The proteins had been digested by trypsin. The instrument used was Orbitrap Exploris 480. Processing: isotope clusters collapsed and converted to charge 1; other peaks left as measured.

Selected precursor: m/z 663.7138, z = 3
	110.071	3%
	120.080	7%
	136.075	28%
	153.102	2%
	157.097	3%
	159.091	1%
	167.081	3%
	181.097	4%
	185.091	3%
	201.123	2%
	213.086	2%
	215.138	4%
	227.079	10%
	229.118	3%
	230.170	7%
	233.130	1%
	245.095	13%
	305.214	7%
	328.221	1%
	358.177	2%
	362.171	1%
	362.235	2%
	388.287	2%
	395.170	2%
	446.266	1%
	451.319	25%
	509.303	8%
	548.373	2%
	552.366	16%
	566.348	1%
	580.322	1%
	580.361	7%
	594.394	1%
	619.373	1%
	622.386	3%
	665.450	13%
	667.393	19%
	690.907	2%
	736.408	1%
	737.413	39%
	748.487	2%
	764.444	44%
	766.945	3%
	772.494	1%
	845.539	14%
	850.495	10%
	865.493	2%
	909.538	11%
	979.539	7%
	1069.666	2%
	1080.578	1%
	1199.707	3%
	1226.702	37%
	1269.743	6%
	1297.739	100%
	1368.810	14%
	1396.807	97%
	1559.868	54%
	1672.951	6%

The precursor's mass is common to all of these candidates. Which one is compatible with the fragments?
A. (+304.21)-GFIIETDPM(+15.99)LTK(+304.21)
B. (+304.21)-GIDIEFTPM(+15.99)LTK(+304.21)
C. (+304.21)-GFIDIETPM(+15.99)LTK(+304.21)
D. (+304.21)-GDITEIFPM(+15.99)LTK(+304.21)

C fits best.

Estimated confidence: 0.99
Ion assignments: 120.080 [imm F] | 305.214 [whole tag] | 358.177 [int PM(+15.99)L] | 362.171 [int M(+15.99)LT] | 362.235 [b1] | 446.266 [y5-H2O++] | 451.319 [y1] | 509.303 [b2] | 552.366 [y2] | 594.394 [a3] | 622.386 [b3] | 665.450 [y3] | 737.413 [b4] | 748.487 [y4-CH4SO] | 845.539 [y5-CH4SO] | 850.495 [b5] | 909.538 [y5] | 979.539 [b6] | 1080.578 [b7]